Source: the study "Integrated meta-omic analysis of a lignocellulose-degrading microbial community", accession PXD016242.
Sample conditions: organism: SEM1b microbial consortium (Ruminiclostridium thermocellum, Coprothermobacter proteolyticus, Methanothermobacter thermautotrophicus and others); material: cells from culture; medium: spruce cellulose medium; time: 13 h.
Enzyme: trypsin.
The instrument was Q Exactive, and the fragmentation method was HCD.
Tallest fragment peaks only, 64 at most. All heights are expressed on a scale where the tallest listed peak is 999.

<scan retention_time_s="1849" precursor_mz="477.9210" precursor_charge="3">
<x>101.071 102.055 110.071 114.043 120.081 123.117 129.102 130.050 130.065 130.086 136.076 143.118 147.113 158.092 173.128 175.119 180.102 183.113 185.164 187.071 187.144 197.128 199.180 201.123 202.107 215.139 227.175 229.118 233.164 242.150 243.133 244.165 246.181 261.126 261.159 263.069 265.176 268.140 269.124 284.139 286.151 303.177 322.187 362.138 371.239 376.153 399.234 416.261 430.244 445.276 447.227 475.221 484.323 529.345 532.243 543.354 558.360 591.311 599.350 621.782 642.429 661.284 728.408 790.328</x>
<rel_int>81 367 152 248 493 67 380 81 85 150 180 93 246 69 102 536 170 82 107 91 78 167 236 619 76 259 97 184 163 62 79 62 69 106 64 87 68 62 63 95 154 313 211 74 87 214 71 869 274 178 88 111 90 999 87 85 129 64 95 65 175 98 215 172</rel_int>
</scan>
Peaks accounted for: y4+ = 529.345, y3+ = 416.261, y1+ = 175.119, imm E = 102.055, y2+ = 303.177, b3+ = 376.153, y5+ = 642.429, b7+ = 790.328, b2-CH4SO+ = 197.128, y2-NH3+ = 286.151, b4+ = 475.221, b2+ = 261.126, b6+ = 661.284, a4+ = 447.227, b5+ = 532.243, imm Q = 101.071, internal M[Oxidation]DV = 362.138, y3-NH3+ = 399.234, y1-NH3+ = 158.092, y4++ = 265.176
Assignment: LM[Oxidation]DVGEEILLQR
Probability: 0.99
Modified residues: oxidation on M2 | Molecular formula: C61H106N16O21S | Precursor mass error: -1.9 ppm | Backbone bonds with an ion: 10 of 11 | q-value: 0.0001 | Organism: Coprothermobacter proteolyticus | Neutral mass: 1430.741 Da | Residues whose order the peaks leave open: L1-M2